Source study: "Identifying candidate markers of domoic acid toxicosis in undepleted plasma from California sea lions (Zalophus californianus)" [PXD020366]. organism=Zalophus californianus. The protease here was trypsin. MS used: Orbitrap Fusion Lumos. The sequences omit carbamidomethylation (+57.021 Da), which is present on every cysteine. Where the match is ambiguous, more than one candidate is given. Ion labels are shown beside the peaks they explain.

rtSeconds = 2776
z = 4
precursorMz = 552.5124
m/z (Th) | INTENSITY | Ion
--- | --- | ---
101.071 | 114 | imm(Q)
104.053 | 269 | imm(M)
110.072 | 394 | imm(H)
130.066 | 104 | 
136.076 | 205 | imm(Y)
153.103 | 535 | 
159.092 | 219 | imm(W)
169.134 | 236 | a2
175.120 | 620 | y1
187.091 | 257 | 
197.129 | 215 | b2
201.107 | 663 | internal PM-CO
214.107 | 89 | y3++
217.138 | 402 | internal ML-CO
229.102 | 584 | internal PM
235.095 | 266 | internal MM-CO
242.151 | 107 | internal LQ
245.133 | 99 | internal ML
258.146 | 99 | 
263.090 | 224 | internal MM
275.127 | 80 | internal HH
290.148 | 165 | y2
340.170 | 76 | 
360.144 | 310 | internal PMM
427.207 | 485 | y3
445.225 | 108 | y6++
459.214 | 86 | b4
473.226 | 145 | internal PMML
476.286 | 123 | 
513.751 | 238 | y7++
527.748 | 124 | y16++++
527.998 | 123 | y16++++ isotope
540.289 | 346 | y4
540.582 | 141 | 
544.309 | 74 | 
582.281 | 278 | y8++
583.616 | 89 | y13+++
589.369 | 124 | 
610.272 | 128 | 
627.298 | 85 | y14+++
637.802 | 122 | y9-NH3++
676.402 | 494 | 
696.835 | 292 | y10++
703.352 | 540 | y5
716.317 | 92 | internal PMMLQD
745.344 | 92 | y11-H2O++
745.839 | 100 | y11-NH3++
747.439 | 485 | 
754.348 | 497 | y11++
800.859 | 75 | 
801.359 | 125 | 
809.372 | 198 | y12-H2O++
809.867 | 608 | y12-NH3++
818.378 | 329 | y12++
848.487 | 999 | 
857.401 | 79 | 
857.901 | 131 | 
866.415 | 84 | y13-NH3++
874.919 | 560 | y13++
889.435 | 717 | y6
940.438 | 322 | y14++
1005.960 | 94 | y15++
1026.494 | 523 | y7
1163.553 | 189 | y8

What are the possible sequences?
VPMMLQDTQHHWYLHDR
How sure: 0.99